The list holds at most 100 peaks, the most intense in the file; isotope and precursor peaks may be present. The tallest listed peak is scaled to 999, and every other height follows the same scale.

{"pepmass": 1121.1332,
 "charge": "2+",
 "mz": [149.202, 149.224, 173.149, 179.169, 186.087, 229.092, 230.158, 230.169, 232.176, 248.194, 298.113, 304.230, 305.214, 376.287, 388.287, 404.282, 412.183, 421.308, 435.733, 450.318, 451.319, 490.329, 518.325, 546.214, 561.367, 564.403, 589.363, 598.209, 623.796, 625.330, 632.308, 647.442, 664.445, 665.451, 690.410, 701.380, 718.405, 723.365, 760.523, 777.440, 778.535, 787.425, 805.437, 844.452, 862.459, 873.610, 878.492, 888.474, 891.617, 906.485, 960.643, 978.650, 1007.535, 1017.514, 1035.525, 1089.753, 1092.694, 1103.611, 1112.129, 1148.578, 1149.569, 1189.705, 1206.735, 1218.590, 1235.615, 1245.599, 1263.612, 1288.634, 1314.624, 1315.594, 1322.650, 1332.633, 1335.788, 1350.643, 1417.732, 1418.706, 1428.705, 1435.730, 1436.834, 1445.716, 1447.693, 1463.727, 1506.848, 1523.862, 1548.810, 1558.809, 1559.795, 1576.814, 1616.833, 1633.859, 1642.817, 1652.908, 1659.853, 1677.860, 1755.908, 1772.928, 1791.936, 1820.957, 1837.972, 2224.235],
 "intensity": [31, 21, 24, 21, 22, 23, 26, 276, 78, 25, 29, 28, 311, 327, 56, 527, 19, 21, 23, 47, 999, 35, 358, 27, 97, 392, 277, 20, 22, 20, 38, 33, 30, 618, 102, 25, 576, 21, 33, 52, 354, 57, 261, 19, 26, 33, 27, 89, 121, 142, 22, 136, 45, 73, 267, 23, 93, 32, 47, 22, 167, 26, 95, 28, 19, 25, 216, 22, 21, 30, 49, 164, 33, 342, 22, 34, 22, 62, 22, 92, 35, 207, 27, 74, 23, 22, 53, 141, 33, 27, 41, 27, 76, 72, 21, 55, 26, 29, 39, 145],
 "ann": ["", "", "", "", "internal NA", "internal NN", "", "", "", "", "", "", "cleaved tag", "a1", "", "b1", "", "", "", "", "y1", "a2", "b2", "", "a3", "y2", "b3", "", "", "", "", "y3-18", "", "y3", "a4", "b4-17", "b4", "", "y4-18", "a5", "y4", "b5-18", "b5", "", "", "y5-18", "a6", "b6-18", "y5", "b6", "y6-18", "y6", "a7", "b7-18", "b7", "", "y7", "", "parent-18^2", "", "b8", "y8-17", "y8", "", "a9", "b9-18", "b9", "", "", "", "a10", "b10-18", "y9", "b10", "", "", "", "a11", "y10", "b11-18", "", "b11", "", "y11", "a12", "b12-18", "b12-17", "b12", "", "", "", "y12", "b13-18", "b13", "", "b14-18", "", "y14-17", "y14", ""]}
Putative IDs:
1. (tmtpro)-VNAESTENNSLLTIK(tmtpro) | 0.99
Formula: C84[13C]14H167N21[15N]4O33
Calculated mass: 2240.2509 Da
Mass error: +0.4 ppm
Intensity explained: 85%
Bond coverage: 14 of 14
Source protein: Titin (Ttn, A2ASS6)
Residues: 23983-23997
Neutral mass: 2240.252 Da

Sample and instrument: Origin (species): Mus musculus. Sample details: strain: C57BL/6J; genotype: wild type; mixed in run: ages 6, 15, 24 and 30 months. Protein cleavage by trypsin. The peptides were measured on Orbitrap Fusion Lumos.